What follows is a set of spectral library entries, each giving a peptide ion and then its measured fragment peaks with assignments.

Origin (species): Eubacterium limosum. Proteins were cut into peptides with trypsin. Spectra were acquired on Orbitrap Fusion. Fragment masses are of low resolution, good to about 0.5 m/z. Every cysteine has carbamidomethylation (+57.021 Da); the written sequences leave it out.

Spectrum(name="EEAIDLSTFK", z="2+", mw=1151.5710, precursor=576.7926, peak_mz=np.array([187.07, 389.30, 395.24, 397.24, 425.26, 432.26, 482.27, 483.35, 487.89, 529.77, 540.19, 541.23, 543.19, 549.79, 550.45, 556.26, 557.35, 558.49, 559.35, 564.31, 565.11, 565.92, 567.24, 567.95, 570.41, 595.39, 596.46, 634.58, 653.40, 672.91, 674.17, 699.74, 706.01, 707.07, 710.40, 711.37, 720.36, 721.37, 823.48, 894.52]), rel=np.array([40, 55, 24, 99, 141, 72, 122, 28, 26, 73, 69, 75, 27, 28, 54, 40, 57, 77, 67, 81, 29, 26, 103, 217, 48, 105, 31, 24, 57, 428, 24, 26, 1000, 36, 320, 106, 108, 42, 30, 38]), ion=["", "", "y3", "", "b4-H2O", "", "y4", "y4 iso1", "", "", "b5-H2O", "", "", "", "", "", "", "", "", "", "", "", "", "prec-H2O 2+", "", "y5", "y5 iso1", "", "b6-H2O", "", "", "", "", "", "y6", "y6 iso1", "", "", "y7", "y8"])
Confidence: very strong, 99%

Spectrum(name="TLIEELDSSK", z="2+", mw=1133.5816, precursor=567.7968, peak_mz=np.array([187.11, 215.19, 219.17, 247.14, 328.26, 436.27, 444.87, 460.85, 463.89, 492.45, 513.44, 542.01, 545.31, 546.45, 547.35, 549.35, 550.31, 553.28, 558.56, 559.35, 561.32, 618.39, 660.33, 669.56, 676.33, 678.38, 685.47, 737.99, 738.98, 751.10, 775.42, 776.42, 804.44, 807.47, 808.52, 888.49, 889.49, 903.48, 920.51, 921.51]), rel=np.array([276, 317, 125, 141, 118, 99, 79, 297, 131, 229, 110, 72, 97, 87, 68, 132, 102, 72, 382, 201, 140, 69, 70, 124, 108, 157, 74, 116, 70, 117, 217, 93, 83, 559, 155, 459, 187, 177, 1000, 364]), ion=["a2", "b2", "", "", "b3", "y4", "", "y8 2+", "", "", "", "", "", "", "", "y5", "", "", "prec-H2O 2+", "", "", "", "y6-H2O", "", "", "y6", "", "", "", "", "", "", "", "y7", "y7 iso1", "", "", "y8-NH3", "y8", "y8 iso1"])
Confidence: very strong, 99%